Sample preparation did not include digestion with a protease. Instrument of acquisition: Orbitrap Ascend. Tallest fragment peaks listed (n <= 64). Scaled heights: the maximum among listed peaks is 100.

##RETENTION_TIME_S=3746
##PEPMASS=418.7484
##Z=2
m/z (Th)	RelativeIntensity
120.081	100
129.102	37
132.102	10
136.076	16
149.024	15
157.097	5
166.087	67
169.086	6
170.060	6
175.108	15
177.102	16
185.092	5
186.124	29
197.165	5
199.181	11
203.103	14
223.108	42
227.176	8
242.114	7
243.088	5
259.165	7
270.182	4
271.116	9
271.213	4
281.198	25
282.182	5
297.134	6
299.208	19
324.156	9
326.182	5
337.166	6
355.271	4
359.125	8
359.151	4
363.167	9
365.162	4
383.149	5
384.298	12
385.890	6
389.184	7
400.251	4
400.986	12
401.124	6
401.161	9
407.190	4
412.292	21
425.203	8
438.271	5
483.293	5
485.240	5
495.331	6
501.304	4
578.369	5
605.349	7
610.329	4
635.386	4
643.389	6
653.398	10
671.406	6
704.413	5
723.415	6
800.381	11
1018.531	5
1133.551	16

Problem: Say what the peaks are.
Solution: 120.081 [imm F]; 166.087 [y1+]; 175.108 [int(TT-CO)]; 185.092 [int(TT-H2O)]; 186.124 [b2+]; 199.181 [int(IL-CO)]; 203.103 [int(TT)]; 223.108 [y2+]; 227.176 [int(IL)]; 271.213 [a3+]; 281.198 [b3-H2O+]; 282.182 [b3-NH3+]; 299.208 [b3+]; 324.156 [y3+]; 355.271 [int(KIL)]; 384.298 [a4+]; 407.190 [y4-H2O+]; 412.292 [b4+]; 425.203 [y4+]; 495.331 [b5-H2O+]; 653.398 [b7-H2O+]; 671.406 [b7+]

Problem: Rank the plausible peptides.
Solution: GKILTTGF, 98%

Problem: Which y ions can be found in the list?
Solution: y1, y2, y3 and y4.

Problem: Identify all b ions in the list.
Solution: b2, b3, b4 and b7.

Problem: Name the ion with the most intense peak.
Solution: The signal at m/z 120.081 corresponds to imm F, namely the immonium ion of phenylalanine.

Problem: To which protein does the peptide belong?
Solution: Coronin-1A (CORO1A, P31146), residues 232 to 239.